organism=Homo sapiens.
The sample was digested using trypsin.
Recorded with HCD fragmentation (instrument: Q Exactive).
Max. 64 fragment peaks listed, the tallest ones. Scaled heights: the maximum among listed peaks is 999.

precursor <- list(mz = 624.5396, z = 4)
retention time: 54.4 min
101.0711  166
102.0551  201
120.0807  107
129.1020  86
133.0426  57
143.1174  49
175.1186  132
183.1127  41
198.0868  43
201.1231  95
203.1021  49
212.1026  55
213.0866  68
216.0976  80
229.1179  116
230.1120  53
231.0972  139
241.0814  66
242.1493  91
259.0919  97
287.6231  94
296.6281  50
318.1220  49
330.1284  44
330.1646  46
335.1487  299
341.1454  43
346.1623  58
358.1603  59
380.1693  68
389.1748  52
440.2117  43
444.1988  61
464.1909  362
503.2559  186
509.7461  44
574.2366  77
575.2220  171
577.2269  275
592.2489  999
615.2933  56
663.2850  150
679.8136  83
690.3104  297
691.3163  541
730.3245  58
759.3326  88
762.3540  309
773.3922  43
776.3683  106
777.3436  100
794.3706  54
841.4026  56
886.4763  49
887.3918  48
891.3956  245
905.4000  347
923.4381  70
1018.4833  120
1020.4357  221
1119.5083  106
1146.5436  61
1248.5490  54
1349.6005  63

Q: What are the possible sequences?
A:
1. KM[Oxidation]DADLSQLQTEVEEAVQEC[Carbamidomethyl]R [99%]

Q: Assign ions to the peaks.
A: y4+ at 592.2489, y5+ at 691.3163, y3+ at 464.1909, b8+ at 905.4000, y6+ at 762.3540, y2+ at 335.1487, b6+ at 690.3104, b5+ at 577.2269, y7+ at 891.3956, y8+ at 1020.4357, immonium E at 102.0551, y4-NH3+ at 575.2220, immonium Q at 101.0711, int(TE) at 231.0972, y1+ at 175.1186, b9+ at 1018.4833, y9+ at 1119.5083, b7+ at 777.3436, int(EE) at 259.0919, int(LS) at 201.1231, y4-H2O++ at 287.6231, int(QL) at 242.1493, b7-H2O+ at 759.3326, b12-H2O++ at 679.8136, int(SQ) at 216.0976, y4-H2O+ at 574.2366, b7-H2O++ at 380.1693, int(TE-H2O) at 213.0866, int(EE-H2O) at 241.0814, y11+ at 1349.6005, b10+ at 1146.5436, int(EVE) at 358.1603, y5++ at 346.1623, y12-H2O++ at 730.3245, immonium C(cam) at 133.0426, b8-CH4SO+ at 841.4026, b11-H2O++ at 615.2933, int(QT-H2O) at 212.1026, y10+ at 1248.5490, int(QT) at 230.1120, b7++ at 389.1748, y4++ at 296.6281, int(TE-CO) at 203.1021, y2-NH3+ at 318.1220, b8-H2O+ at 887.3918, int(TEV) at 330.1646, b9++ at 509.7461, int(EEA) at 330.1284, int(SQ-H2O) at 198.0868, int(LS-H2O) at 183.1127
Looks chimeric with: EVGTPHGIILDSVDAAFIC[Carbamidomethyl]PGSSR [z=4] - b2+ at 229.1179, y5+ at 503.2559, y6+ at 663.2850, y7+ at 776.3683, y8+ at 923.4381